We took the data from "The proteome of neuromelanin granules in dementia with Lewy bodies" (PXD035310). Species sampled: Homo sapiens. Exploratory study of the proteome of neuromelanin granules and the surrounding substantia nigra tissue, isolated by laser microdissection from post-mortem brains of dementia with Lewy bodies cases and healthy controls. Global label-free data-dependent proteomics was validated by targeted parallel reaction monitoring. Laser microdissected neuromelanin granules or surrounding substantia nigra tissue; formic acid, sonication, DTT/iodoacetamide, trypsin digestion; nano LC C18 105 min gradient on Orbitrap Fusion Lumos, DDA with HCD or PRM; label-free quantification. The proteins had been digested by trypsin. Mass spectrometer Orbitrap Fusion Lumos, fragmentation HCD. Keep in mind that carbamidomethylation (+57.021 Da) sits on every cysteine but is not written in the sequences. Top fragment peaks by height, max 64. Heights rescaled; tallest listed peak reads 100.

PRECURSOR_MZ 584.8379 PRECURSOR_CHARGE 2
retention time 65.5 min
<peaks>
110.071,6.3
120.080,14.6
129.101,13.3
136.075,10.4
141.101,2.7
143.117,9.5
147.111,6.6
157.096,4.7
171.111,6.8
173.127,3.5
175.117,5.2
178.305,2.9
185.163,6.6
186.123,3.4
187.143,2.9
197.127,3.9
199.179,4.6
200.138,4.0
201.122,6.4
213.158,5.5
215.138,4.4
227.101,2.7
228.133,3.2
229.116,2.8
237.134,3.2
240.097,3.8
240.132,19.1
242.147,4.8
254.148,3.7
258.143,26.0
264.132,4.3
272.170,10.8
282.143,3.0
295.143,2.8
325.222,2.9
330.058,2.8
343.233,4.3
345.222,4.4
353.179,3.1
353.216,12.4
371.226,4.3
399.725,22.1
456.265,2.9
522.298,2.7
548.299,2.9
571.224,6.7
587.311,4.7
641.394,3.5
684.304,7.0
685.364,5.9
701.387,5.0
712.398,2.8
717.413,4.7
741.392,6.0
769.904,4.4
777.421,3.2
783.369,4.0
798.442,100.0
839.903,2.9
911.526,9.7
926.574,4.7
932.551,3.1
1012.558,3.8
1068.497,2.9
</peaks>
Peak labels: y1 = 175.117 | y3 = 345.222 | y7 = 701.387 | y8 = 798.442 | y8^2 = 399.725 | y9 = 911.526 | y9^2 = 456.265 | b2 = 157.096 | b3 = 258.143 | b4 = 371.226 | b3-H2O = 240.132 | b4-H2O = 353.216 | a2 = 129.101 | a4 = 343.233 | internal-GI-CO = 143.117 | internal-GI = 171.111 | internal-VT-CO = 173.127 | internal-TL-CO = 187.143 | internal-TL-H2O = 197.127 | internal-VT = 201.122 | internal-TL = 215.138 | internal-ID = 229.116 | internal-GAI = 242.147
Top hit: GVTLPGAIDGIR - very high
Mods: none
Monoisotopic mass: 1167.6612 Da
Error: +0.1 ppm
Explained intensity: 59%
Cleavages seen: 6 of 11
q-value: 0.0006
From protein: Sodium-dependent dopamine transporter (SLC6A3, Q01959)
Location: 284-295
Organism: Homo sapiens
Order not fixed by the main ion series: G1-V2, G6-D9, G10-I11